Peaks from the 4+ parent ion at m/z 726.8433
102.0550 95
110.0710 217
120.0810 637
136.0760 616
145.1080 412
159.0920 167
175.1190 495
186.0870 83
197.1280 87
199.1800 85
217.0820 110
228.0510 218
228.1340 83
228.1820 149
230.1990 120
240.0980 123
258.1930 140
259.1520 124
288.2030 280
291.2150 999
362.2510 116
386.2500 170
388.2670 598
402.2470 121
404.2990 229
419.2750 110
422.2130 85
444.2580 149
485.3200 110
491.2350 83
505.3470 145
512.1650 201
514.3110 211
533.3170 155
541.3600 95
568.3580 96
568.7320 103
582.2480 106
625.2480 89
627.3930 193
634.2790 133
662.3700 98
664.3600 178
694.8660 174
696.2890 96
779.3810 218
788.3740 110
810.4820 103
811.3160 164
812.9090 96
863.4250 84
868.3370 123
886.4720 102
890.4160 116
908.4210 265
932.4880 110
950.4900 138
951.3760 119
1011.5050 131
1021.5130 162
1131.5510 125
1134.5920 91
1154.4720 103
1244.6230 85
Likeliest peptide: (+144.10)-NYC(+57.02)NDGTANLDTSSILIEDMNQK(+144.10) - very high, 99%
Monoisotopic mass: 2903.3521 Da | Precursor error: -2.7 ppm | Explained intensity: 39% | Protein: Prostate and testis expressed protein 13 (Pate13, D3YWX3) | Position in protein: 109-131 | Taxon: Mus musculus | Order not shown by the fragments: T7-N9, L10-I15
Peaks accounted for:
102.0550 imm E
136.0760 imm Y
145.1080 whole tag
259.1520 b(1)
291.2150 y(1)
402.2470 y(2)-17
419.2750 y(2)
422.2130 b(2)
533.3170 y(3)
582.2480 b(3)
664.3600 y(4)
696.2890 b(4)
779.3810 y(5)
811.3160 b(5)
868.3370 b(6)
890.4160 y(6)-18
908.4210 y(6)
951.3760 b(7)-18
1021.5130 y(7)
1134.5920 y(8)
1154.4720 b(9)

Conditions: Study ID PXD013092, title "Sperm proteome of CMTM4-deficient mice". The sample was prepared from Mus musculus. The sample was digested using trypsin. MS used: Q Exactive.